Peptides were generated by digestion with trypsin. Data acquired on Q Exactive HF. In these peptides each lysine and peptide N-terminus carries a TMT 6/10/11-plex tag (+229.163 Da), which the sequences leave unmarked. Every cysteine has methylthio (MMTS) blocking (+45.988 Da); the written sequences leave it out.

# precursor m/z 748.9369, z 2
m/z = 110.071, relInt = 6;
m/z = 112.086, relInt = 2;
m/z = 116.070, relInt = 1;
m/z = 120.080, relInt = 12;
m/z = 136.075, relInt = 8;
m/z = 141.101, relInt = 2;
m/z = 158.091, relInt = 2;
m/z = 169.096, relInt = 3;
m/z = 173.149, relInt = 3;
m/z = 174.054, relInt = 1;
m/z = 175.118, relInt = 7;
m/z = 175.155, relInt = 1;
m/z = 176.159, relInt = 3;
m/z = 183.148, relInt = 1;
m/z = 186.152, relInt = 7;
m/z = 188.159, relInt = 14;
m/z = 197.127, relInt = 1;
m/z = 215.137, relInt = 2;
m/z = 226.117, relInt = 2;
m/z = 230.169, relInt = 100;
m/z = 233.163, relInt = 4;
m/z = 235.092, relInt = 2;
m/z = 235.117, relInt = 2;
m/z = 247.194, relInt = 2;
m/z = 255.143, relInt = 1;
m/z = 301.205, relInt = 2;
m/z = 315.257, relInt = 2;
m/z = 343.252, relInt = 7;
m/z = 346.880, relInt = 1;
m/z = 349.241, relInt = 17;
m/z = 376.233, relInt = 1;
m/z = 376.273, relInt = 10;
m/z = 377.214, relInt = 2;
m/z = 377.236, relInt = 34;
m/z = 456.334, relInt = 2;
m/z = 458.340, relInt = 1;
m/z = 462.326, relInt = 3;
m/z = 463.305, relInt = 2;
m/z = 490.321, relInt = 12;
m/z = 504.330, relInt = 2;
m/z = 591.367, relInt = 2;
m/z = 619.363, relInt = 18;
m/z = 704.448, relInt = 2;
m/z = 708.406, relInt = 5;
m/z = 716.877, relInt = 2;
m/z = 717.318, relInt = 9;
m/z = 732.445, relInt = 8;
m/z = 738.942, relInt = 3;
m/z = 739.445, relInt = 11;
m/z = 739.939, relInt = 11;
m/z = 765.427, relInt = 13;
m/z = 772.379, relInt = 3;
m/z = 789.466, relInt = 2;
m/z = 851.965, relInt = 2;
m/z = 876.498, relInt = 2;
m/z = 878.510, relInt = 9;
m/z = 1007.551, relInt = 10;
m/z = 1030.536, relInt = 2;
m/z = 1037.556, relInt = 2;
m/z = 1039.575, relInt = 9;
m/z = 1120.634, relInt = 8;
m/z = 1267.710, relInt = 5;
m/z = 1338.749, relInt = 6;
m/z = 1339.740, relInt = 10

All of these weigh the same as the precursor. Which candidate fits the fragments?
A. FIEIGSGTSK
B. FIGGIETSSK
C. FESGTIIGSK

Candidate A: FIEIGSGTSK.

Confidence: 99%
Annotation:
230.169 → whole tag
377.236 → b1
619.363 → b3
349.241 → a1
765.427 → y6
120.080 → imm(F)
490.321 → b2
376.273 → y1
1007.551 → y8
878.510 → y7
1120.634 → y9
732.445 → b4
708.406 → y5
462.326 → a2
463.305 → y2
591.367 → a3
789.466 → b5
876.498 → b6
704.448 → a4